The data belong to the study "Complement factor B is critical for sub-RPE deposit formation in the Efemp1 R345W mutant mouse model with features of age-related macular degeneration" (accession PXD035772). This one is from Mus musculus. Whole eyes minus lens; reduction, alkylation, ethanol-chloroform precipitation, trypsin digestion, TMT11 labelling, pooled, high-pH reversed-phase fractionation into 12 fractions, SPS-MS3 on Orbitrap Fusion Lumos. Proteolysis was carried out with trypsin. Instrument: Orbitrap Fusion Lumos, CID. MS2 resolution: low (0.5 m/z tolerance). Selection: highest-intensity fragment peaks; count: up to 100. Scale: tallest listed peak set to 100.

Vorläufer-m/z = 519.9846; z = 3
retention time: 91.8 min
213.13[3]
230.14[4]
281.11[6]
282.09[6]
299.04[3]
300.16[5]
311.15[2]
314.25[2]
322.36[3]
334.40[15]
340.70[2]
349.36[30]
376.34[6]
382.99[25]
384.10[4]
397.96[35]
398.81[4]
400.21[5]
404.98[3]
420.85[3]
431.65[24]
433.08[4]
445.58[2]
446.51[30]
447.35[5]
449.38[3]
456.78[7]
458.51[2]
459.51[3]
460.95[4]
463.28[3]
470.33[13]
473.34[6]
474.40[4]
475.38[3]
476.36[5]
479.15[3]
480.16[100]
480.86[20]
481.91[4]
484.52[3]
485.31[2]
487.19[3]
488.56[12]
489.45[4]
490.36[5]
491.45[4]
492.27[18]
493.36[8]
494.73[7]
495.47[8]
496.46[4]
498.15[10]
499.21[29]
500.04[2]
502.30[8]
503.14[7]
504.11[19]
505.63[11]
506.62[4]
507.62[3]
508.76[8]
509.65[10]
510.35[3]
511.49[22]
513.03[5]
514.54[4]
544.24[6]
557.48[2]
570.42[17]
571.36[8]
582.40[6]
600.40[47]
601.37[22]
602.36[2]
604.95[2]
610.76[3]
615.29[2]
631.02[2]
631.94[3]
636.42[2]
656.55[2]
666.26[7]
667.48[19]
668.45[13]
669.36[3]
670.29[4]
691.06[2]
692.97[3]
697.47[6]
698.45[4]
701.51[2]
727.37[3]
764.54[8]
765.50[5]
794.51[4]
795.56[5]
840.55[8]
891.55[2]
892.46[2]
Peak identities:
334.40  y4^2
349.36  b4^2
376.34  y1
382.99  y5^2
397.96  b5^2
431.65  y6^2
446.51  b6^2
470.33  b2-NH3
473.34  y2
480.16  y7^2
570.42  y3
600.40  b3
601.37  b3 isotope
667.48  y4
697.47  b4
764.54  y5
794.51  b5
891.55  b6
Best match: (+229.16)-QELPPPPPPK(+229.16) (99%)
Formula: C68[13C]8H122N14[15N]2O18
Precursor mass error: -0.8 ppm
Explained intensity: 47%
Protein's organism: Mus musculus
Observed mass: 1556.932 Da